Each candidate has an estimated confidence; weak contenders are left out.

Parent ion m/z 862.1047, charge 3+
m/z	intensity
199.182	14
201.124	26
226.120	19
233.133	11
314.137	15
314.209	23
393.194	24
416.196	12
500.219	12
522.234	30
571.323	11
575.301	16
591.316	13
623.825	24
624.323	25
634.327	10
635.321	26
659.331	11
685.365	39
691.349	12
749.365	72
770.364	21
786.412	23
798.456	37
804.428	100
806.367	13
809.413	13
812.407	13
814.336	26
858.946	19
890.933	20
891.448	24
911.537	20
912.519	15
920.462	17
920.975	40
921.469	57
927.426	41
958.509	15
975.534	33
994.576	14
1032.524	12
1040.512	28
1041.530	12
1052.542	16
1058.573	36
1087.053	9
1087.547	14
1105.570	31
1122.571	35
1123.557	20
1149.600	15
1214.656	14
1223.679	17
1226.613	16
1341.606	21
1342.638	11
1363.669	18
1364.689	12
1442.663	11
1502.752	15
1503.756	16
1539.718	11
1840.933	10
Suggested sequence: VGGPPPEGLPGFNSGVM(+15.99)LLNLEAM(+15.99)R
Est. probability: 99%
Theoretical neutral mass: 2583.2825 Da
Error: +3.8 ppm
Backbone bonds with an ion: 13 of 24
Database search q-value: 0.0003
Taxon: Homo sapiens
Observed mass: 2583.292 Da
Identified fragments: 393.19 is y3, 416.20 is internal PGFN, 522.23 is y4, 571.32 is y5-CH4SO, 591.32 is internal PPPEGL, 634.33 is b7, 635.32 is y5, 685.37 is y6-CH4SO, 691.35 is b8, 749.37 is y6, 786.41 is b9-H2O, 798.46 is y7-CH4SO, 804.43 is b9, 858.95 is y16-CH4SO++, 890.93 is y16++, 911.54 is y8-CH4SO, 958.51 is b11, 975.53 is y8, 1040.51 is y19++, 1058.57 is y9-CH4SO, 1087.55 is b12-H2O, 1105.57 is b12, 1122.57 is y9, 1214.66 is y11-CH4SO, 1363.67 is b15

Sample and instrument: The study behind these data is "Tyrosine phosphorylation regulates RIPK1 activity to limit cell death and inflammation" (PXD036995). Sample origin: Homo sapiens. Experimental condition: strain: HEK293T; material: cells; genotype: overexpression of Flag-tagged human RIPK1; treatment: anti-Flag pull-down of Flag-RIPK1; extract: anti-Flag immunoprecipitate, in-gel tryptic digest. Enzymatic digestion was performed using trypsin. Peptides were fragmented with HCD and the spectra were recorded on Orbitrap Fusion.